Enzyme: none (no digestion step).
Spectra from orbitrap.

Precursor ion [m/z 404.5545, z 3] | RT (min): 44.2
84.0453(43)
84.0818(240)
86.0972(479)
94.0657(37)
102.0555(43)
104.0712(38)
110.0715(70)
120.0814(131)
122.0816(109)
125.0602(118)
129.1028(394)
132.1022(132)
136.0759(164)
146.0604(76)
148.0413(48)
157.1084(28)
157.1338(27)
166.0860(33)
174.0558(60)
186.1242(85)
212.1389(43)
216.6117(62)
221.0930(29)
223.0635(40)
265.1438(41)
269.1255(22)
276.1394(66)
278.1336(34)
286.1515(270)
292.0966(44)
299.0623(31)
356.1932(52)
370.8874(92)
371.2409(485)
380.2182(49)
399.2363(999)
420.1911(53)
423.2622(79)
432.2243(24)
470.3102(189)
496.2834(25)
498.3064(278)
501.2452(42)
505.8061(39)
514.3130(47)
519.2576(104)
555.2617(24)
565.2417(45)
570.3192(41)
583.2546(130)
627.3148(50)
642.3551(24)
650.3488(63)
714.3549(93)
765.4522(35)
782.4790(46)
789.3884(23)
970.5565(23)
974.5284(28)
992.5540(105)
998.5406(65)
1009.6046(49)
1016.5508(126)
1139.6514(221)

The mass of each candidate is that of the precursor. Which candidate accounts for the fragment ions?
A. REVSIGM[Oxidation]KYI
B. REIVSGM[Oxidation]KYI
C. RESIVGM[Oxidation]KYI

Candidate B. A count of matched b and y ions gives 6 for A, 9 for B and 6 for C.

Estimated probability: 0.99
Peak annotations:
399.2363  b3
371.2409  a3
86.0972  imm. L/I
498.3064  b4
286.1515  b2
84.0818  imm. K-NH3
470.3102  a4
136.0759  imm. Y
132.1022  y1
1016.5508  b9-CH4SO
714.3549  y6
423.2622  y3
276.1394  internal M[Oxidation]K
650.3488  y6-CH4SO
420.1911  internal SGM[Oxidation]K
627.3148  y5
292.0966  internal SGM[Oxidation]
84.0453  imm. E-H2O
102.0555  imm. E
642.3551  b6
789.3884  b7
269.1255  b2-NH3